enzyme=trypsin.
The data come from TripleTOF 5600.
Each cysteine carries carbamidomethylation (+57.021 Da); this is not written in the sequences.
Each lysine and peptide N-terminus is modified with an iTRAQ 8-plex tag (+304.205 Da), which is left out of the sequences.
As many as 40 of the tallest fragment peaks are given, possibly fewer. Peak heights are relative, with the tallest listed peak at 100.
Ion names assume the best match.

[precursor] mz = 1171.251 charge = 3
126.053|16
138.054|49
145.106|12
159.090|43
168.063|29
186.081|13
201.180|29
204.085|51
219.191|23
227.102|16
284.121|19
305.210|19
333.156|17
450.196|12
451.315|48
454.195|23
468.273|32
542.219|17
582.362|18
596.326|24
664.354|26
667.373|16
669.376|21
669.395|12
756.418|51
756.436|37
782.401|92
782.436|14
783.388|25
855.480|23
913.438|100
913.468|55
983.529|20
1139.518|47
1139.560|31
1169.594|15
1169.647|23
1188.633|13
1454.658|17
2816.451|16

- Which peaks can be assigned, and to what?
  451.32 = y1; 582.36 = y2; 669.40 = y3; 756.42 = y4; 855.48 = y5; 1169.65 = y7; 468.27 = b1; 596.33 = b2; 667.37 = b3; 782.40 = b4; 913.44 = b5; 1139.52 = b7; 1454.66 = b9; 227.10 = internal-PE; 333.16 = internal-GQF; 159.09 = immonium W; 305.21 = intact tag

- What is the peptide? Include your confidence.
  YQADMPEWESEGGIGQFLWQVSSMK
Chance of being right: 0.90
Runners-up: -

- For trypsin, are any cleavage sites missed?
  It has none.

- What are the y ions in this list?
  y1, y2, y3, y4, y5 and y7.

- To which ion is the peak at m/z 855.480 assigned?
  The ion observed at m/z 855.480 is y5. It represents the last 5 residues (VSSMK), charge 1+.

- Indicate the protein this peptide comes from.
  Kynurenine formamidase (DS421_19g672790, A0A6B9VGW6), residues 39 to 63; number of other genes with the same peptide: 3.